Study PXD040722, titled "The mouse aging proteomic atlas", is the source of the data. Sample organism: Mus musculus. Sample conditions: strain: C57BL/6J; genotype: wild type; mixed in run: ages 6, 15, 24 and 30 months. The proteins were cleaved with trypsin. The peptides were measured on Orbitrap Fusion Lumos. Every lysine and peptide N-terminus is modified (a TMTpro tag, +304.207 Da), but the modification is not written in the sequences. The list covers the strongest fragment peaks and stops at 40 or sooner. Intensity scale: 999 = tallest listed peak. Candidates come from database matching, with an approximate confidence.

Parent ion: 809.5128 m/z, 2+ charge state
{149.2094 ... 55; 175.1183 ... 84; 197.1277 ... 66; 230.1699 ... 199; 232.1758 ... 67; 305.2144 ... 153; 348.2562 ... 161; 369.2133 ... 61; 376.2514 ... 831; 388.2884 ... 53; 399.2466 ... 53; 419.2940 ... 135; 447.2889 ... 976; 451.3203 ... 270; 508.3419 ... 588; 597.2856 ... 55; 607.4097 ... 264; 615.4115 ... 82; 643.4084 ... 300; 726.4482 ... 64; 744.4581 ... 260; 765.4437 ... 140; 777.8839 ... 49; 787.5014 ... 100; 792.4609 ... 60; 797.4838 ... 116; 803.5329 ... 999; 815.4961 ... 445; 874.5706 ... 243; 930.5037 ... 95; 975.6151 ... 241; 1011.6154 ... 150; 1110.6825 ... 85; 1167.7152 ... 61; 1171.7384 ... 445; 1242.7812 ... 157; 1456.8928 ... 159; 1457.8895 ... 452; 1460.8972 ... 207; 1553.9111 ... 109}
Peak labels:
451.3203	y1 +K
508.3419	y2 +G
607.4097	y3 +V
803.5329	y5 +PV
874.5706	y6 +A
975.6151	y7 +T
1171.7384	y9 +PV
1242.7812	y10 +A
376.2514	b1 +A
447.2889	b2 +A
643.4084	b4 +PV
744.4581	b5 +T
815.4961	b6 +A
1011.6154	b8 +PV
1110.6825	b9 +V
1167.7152	b10 +G
726.4482	b5-18
797.4838	b6-18
348.2562	a1
419.2940	a2
615.4115	a4
787.5014	a6
197.1277	int. PV
369.2133	int. APVT
305.2144	tag ion
Leading candidate: AAPVTAPVVGK
Probability: 99%
Mods: only the fixed ones
Molecular formula: C62[13C]14H130N14[15N]4O19
Precursor error: -0.0 ppm
Matched intensity: 80%
Cleavages seen: 8 of 10
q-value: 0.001
Protein match: Titin (Ttn, A2ASS6)
Taxon: Mus musculus
Measured neutral mass: 1617.011 Da